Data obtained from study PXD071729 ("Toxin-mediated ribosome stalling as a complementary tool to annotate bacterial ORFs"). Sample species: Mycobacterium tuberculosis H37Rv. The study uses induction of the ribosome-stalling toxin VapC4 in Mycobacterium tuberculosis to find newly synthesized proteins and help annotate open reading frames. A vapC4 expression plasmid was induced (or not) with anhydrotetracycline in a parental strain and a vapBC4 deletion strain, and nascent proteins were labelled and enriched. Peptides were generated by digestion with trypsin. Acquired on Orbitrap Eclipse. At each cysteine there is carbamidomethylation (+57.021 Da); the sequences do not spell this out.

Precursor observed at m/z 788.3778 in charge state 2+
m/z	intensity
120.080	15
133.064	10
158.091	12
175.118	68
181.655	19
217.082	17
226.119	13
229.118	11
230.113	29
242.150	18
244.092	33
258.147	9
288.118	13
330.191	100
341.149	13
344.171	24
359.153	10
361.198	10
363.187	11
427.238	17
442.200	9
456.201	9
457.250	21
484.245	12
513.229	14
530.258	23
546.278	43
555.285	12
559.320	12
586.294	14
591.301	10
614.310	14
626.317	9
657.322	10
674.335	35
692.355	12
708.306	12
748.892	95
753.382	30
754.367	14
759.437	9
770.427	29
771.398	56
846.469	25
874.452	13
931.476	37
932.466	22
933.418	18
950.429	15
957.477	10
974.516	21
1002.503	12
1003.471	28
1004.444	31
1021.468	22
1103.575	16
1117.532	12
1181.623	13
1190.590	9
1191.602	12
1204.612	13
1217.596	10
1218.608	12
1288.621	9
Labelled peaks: 175.118 [y1+ +R], 950.429 [y8+], 1021.468 [y9+ +A], 1217.596 [y11+ +T[Dehydrated]L], 1288.621 [y12+ +A], 217.082 [b2+ +TD], 288.118 [b3+ +A], 359.153 [b4+ +A], 442.200 [b5+ +T[Dehydrated]], 555.285 [b6+ +L], 626.317 [b7+ +A], 754.367 [b8+ +Q], 158.091 [y1-NH3+], 933.418 [y8-NH3+], 1003.471 [y9-H2O+], 1004.444 [y9-NH3+], 1117.532 [y10-NH3+], 341.149 [b4-H2O+], 226.119 [int(AAT[Dehydrated])], 120.080 [imm(F)], 1218.608 [y11+ isotope]
Candidate: TDAAT[Dehydrated]LAQEAGNFER
How sure: good
PTMs: dehydration on T5; Molecular formula: C66H102N20O25; Theoretical neutral mass: 1574.7325 Da; Explained intensity: 28%; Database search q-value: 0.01; Source protein: ESAT-6-like protein EsxB (esxB, P9WNK5); Protein positions: 6-20; Species: Mycobacterium tuberculosis; Neutral mass: 1574.741 Da; Order not shown by the fragments: T1-D2, E9-E14